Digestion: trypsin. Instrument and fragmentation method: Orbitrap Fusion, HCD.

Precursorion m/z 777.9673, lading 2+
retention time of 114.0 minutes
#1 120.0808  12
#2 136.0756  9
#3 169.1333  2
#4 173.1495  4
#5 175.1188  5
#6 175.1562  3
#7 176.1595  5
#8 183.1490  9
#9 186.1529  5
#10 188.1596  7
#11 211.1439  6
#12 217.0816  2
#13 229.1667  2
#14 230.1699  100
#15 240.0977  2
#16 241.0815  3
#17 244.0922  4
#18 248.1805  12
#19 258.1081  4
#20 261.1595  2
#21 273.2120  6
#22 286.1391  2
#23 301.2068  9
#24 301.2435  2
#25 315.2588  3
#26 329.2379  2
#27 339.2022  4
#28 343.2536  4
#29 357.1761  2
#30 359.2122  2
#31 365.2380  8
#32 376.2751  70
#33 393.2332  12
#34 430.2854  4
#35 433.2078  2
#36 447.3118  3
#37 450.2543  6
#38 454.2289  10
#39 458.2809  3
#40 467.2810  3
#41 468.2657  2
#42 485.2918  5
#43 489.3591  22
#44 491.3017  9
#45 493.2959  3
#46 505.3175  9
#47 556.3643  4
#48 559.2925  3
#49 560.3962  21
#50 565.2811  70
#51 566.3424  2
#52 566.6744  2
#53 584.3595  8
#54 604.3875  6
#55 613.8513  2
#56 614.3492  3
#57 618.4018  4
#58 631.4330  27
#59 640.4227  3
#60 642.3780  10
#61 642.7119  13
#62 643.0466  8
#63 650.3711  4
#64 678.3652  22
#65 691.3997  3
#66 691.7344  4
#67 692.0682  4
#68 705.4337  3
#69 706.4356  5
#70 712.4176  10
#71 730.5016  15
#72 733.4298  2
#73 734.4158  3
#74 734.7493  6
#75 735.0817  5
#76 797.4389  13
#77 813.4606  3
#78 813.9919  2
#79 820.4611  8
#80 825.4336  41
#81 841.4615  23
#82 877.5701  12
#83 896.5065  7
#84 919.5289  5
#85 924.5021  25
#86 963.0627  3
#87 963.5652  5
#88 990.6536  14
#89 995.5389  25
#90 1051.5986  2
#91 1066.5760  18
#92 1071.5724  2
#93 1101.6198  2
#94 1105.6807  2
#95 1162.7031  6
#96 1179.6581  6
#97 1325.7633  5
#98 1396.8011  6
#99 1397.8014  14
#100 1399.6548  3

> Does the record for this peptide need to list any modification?
Yes, it carries a TMT 6/10/11-plex tag on the N-terminus and a TMT 6/10/11-plex tag on K10.

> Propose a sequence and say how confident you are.
[TMT6plex]-YGDLFVAALK[TMT6plex]
Estimated confidence: firm, 99%

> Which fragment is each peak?
m/z 376.2751: y1 +K[TMT6plex]
m/z 489.3591: y2 +L
m/z 560.3962: y3 +A
m/z 631.4330: y4 +A
m/z 730.5016: y5 +V
m/z 877.5701: y6 +F
m/z 990.6536: y7 +L
m/z 1105.6807: y8 +D
m/z 1162.7031: y9 +G
m/z 393.2332: b1 +[TMT6plex]-Y
m/z 450.2543: b2 +G
m/z 565.2811: b3 +D
m/z 678.3652: b4 +L
m/z 825.4336: b5 +F
m/z 924.5021: b6 +V
m/z 995.5389: b7 +A
m/z 1066.5760: b8 +A
m/z 1179.6581: b9 +L
m/z 365.2380: a1
m/z 650.3711: a4
m/z 797.4389: a5
m/z 896.5065: a6
m/z 261.1595: int LF
m/z 286.1391: int GDL
m/z 433.2078: int GDLF
m/z 120.0808: immonium F
m/z 136.0756: immonium Y
m/z 230.1699: tag ion

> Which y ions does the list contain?
y1, y2, y3, y4, y5, y6, y7, y8 and y9.

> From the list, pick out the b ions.
b1, b2, b3, b4, b5, b6, b7, b8 and b9.